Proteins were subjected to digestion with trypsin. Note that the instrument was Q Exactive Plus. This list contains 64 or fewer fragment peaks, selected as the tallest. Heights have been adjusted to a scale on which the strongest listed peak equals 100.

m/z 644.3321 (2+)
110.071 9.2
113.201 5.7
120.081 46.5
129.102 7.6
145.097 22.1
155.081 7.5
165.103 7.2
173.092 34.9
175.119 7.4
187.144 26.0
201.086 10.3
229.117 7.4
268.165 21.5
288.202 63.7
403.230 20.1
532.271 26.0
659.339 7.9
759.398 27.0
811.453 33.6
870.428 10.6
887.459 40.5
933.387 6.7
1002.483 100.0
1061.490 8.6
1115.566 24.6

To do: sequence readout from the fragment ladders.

Charge 2+ and m/z 644.3321 put the neutral mass of the precursor at 1286.650 Da.

Stepping through the y ions from the C-terminus, beginning from water plus a proton (19.018):
y1 175.119: +156.101 = R
y2 288.202: +113.083 = L/I
y3 403.230: +115.028 = D
y4 532.271: +129.041 = E
y6 759.398: +227.127 = maybe A + R, or L/I + N, or Q + V; order not shown
y7 887.459: +128.061 = Q
y8 1002.483: +115.024 = D
y9 1115.566: +113.083 = L/I
The whole peptide (MH+) lies 172.09 above the last y ion, matching maybe A + T; order not shown

These singly charged ions give only part of the sequence: [172.09 Da]LDQ[227.127 Da]EDLR. L = Leu or Ile.

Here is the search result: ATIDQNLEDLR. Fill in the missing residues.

172.09 Da is AT, whose residues add up to 172.085.
227.127 Da is NL, whose residues add up to 227.127.
The peptide's calculated mass is 1286.647 Da.

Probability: 0.99
Fragment assignments: 145.10 [a2], 155.08 [b2-H2O], 173.09 [b2], 175.12 [y1], 229.12 [internal ID], 268.17 [b3-H2O], 288.20 [y2], 403.23 [y3], 532.27 [y4], 759.40 [y6], 870.43 [y7-NH3], 887.46 [y7], 1002.48 [y8], 1115.57 [y9]